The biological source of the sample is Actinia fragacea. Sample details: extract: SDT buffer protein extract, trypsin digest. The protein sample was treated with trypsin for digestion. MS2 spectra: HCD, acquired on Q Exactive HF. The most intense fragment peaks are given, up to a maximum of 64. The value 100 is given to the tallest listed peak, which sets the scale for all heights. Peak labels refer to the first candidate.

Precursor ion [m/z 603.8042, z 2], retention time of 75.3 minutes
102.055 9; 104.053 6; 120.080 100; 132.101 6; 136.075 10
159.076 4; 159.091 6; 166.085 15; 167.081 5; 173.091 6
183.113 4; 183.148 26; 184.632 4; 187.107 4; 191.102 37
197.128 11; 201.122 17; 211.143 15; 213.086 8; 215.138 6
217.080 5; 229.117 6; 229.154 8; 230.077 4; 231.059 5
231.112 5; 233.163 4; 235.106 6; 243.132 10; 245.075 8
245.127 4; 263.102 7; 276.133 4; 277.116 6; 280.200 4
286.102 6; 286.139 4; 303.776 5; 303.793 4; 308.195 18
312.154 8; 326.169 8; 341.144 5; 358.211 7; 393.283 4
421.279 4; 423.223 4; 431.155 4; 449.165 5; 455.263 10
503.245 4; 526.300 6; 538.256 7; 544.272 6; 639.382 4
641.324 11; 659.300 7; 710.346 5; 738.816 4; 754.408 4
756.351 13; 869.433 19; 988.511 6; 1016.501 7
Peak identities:
191.102 → y2 +TA
211.143 → b2 +LP
308.195 → b3 +P
421.279 → b4 +I
639.382 → b6 +FA
754.408 → b7 +D
869.433 → b8 +D
1016.501 → b9 +F
173.091 → y2-H2O
183.148 → a2
280.200 → a3
393.283 → a4
988.511 → a9
231.059 → internal DD
235.106 → internal DF-CO
263.102 → internal DF
358.211 → internal PIF
449.165 → internal FADD
455.263 → internal PPIF
526.300 → internal PPIFA
544.272 → internal PIFAD
641.324 → internal PPIFAD
659.300 → internal PIFADD
120.080 → immonium F
Sequence: LPPIFADDFTA
Probability: 0.99
Calculated mass: 1205.5968 Da; Intensity explained: 56%; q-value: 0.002; Source protein: Uncharacterized protein LOC116297541 (LOC116297541, A0A6P8I287); Observed mass: 1205.594 Da; Stretches of unproven order: L1-P2, F5-A6, T10-A11